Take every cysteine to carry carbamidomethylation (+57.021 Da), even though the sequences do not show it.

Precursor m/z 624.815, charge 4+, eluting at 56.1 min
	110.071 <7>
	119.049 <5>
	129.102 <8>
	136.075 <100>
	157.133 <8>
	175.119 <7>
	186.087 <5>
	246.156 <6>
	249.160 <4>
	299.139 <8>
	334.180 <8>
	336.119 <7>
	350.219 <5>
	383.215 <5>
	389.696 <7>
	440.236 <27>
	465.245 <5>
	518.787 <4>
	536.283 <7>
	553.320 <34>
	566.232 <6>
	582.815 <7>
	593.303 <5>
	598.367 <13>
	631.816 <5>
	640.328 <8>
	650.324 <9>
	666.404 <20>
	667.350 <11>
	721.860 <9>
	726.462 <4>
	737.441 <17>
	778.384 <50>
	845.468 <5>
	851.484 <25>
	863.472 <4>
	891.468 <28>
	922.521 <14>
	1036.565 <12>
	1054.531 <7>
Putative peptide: IVHDAGGQLYYDGANANAILGHAR
Assignment confidence: firm, 99%
Molecular formula: C109H166N34O34; Monoisotopic mass: 2495.2306 Da; Share of listed intensity explained: 85%; Bond coverage: 20 of 23; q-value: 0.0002; Residues the ladder does not order: I1-H3, G13-A14
Fragment annotation: [(136.075, "immonium Y"), (778.384, "b8"), (553.320, "y5"), (891.468, "b9"), (440.236, "y4"), (851.484, "y8"), (666.404, "y6"), (737.441, "y7"), (922.521, "y9"), (1036.565, "y10"), (721.860, "y14^2"), (650.324, "b7"), (640.328, "y13^2"), (582.815, "y12^2"), (389.696, "b8^2"), (110.071, "immonium H"), (536.283, "b5"), (175.119, "y1"), (336.119, "int YDG"), (1054.531, "b10"), (246.156, "y2"), (186.087, "int GQ"), (465.245, "b4"), (383.215, "y3"), (593.303, "b6"), (350.219, "b3"), (631.816, "y13-NH3^2"), (863.472, "a9"), (518.787, "y10^2")]

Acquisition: The digestion used trypsin. The instrument was Orbitrap Exploris 480, and the fragmentation method was HCD.